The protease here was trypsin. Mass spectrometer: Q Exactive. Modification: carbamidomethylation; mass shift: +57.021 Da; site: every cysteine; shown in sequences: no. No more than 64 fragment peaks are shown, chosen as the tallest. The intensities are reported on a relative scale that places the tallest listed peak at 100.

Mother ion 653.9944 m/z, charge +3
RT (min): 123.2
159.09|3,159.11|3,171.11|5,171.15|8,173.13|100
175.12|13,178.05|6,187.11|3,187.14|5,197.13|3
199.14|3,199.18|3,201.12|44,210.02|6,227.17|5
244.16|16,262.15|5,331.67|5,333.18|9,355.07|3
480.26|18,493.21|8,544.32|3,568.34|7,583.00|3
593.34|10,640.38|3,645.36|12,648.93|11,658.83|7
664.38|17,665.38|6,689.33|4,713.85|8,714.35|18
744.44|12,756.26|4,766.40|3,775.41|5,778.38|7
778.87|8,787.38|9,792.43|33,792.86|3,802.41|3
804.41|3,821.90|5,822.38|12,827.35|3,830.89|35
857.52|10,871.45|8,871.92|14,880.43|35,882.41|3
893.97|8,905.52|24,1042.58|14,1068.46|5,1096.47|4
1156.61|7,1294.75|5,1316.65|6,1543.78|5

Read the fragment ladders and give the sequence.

The 3+ precursor ion, m/z 653.9944, has neutral mass 1958.961 Da.

y fragments, read from the C-terminus, starting with one water and one proton (19.018):
y1 175.12: +156.10 = R
y2 262.15: +87.03 = S
y3 333.18: +71.03 = A
y4 480.26: +147.08 = F
y5 593.34: +113.08 = L/I
y6 664.38: +71.04 = A
y7 792.43: +128.05 = Q
y8 905.52: +113.09 = L/I
y9 1042.58: +137.06 = H
y10 1156.61: +114.03 = N
y11 1316.65: +160.04 = C(+57.02)
Subtracting the last y ion from MH+: 643.32 = a gap, left open

Sequence with mass gaps: {643.32}CNHLQALFASR. Read L as L or I.

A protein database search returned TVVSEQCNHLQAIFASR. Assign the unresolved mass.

Gap 643.32 -> TVVSEQ (643.318)
Peptide mass: 1958.963 Da (calculated).

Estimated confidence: near certain, 99%
Fragment annotation:
m/z 159.11: int(VS-CO)
m/z 171.15: int(VV-CO)
m/z 173.13: a2
m/z 175.12: y1
m/z 187.11: int(VS)
m/z 199.14: int(VV)
m/z 201.12: b2
m/z 262.15: y2
m/z 333.18: y3
m/z 480.26: y4
m/z 593.34: y5
m/z 658.83: y11²⁺
m/z 664.38: y6
m/z 713.85: y12-H2O²⁺
m/z 714.35: y12-NH3²⁺
m/z 775.41: y7-NH3
m/z 778.38: y13-H2O²⁺
m/z 778.87: y13-NH3²⁺
m/z 787.38: y13²⁺
m/z 792.43: y7
m/z 821.90: y14-H2O²⁺
m/z 822.38: y14-NH3²⁺
m/z 830.89: y14²⁺
m/z 871.92: y15-NH3²⁺
m/z 880.43: y15²⁺
m/z 905.52: y8
m/z 1042.58: y9
m/z 1156.61: y10
m/z 1316.65: y11